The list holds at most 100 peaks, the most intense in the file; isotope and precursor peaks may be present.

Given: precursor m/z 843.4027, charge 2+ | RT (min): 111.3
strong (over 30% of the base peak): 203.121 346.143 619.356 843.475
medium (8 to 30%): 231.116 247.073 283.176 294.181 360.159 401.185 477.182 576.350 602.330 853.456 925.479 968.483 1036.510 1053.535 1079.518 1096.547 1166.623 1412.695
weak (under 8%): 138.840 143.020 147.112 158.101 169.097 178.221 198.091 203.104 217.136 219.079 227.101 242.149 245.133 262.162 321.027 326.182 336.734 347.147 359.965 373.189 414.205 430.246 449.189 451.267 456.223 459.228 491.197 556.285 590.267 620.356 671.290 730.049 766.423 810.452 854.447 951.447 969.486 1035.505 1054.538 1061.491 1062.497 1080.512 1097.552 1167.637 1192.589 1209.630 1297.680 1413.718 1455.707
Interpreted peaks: 346.143 [b3], 203.121 [a2], 619.356 [y5], 1096.547 [y9], 1079.518 [y9-NH3], 602.330 [y5-NH3], 968.483 [y8], 294.181 [y2], 231.116 [b2], 360.159 [internal DML], 853.456 [y7], 247.073 [internal DM], 477.182 [b4], 326.182 [internal PAR[Deamidated]], 969.486 [y8 13C], 219.079 [internal DM-CO], 766.423 [y6], 620.356 [y5 13C], 1097.552 [y9 13C], 1209.630 [y10], 1192.589 [y10-NH3], 347.147 [b3 13C], 951.447 [y8-NH3], 590.267 [b5], 1080.512 [y9-NH3 13C], 449.189 [a4], 217.136 [internal ML-CO], 242.149 [internal LQ], 459.228 [internal VDML], 147.112 [y1], 245.133 [internal ML], 373.189 [internal MLQ], 169.097 [internal PA], 451.267 [y3]
Peptide candidates:
- MVDMLQDSFPAR[Deamidated]FK [0.90]
Modified residues: citrullination on R12; Formula: C75H116N18O22S2; Theoretical neutral mass: 1684.7953 Da; Mass error: -2.6 ppm; Share of listed intensity explained: 55%; Backbone bonds with an ion: 11 of 13; Protein: Retinaldehyde-binding protein 1 (RLBP1, P12271); Protein positions: 223-236; Observed mass: 1684.791 Da

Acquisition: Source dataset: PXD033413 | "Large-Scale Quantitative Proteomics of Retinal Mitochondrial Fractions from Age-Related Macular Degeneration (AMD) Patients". Species: Homo sapiens. The sample: material: retinal pigment epithelium, organelle-enriched fraction; clinical group: early AMD (Minnesota Grading System stage 2). Enzyme: trypsin. Tandem mass spectra were obtained on Orbitrap Fusion Lumos.